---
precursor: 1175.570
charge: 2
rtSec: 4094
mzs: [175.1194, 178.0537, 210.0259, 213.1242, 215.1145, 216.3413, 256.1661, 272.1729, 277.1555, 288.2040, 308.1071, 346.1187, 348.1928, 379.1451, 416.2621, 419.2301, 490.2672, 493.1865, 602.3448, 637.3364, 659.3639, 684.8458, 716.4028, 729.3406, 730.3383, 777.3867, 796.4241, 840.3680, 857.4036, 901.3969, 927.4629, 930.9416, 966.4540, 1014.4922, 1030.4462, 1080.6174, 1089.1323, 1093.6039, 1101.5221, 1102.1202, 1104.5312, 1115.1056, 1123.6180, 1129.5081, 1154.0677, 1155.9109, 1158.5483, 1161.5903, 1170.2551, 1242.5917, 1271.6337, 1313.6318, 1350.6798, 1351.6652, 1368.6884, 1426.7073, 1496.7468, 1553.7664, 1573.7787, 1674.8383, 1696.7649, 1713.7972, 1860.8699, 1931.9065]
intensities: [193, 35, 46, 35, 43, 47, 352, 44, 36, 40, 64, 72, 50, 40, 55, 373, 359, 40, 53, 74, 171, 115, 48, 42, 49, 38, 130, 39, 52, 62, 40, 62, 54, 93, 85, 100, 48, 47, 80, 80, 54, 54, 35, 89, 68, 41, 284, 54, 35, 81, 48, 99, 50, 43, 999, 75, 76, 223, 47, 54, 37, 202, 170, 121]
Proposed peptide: [Carbamyl]-VLYAFC[Carbamidomethyl]GQPLGSSMHGWQLR
Probability correct: 90%
Alternative assignments: none
Mods: carbamylation on the N-terminus and carbamidomethylation on C6 | Formula: C105H156N30O28S2 | Calculated monoisotopic mass: 2349.1147 Da | Intensity explained: 76% | Cleavages seen: 19 of 19 | Protein's organism: Candidatus Nitrospira | Order not shown by the fragments: none
Ion assignments: y12 1368.69, b3 419.23, b4 490.27, b2 256.17, y10 1158.55, y14 1553.77, y15 1713.80, y1 175.12, y5 659.36, y16 1860.87, y6 796.42, y17 1931.91, y12^2+ 684.85, y8 1014.49, y9 1101.52, y13 1496.75, b5 637.34, internal-C[Carbamidomethyl]GQ 346.12, internal-FC[Carbamidomethyl] 308.11, y16^2+ 930.94, y3 416.26, y17^2+ 966.45, y19^2+ 1104.53, y4 602.34, y15^2+ 857.40, y12-H2O 1350.68, internal-LYA 348.19, y11 1271.63, y12-NH3 1351.67, y2 288.20, y7 927.46, internal-FC[Carbamidomethyl]GQ 493.19, internal-AFC[Carbamidomethyl] 379.15, y14^2+ 777.39, y15-NH3 1696.76, internal-LY 277.16

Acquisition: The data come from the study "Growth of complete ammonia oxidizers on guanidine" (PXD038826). Species: Candidatus Nitrospira inopinata. Digestion protease: trypsin. Recorded with HCD fragmentation (instrument: Q Exactive HF).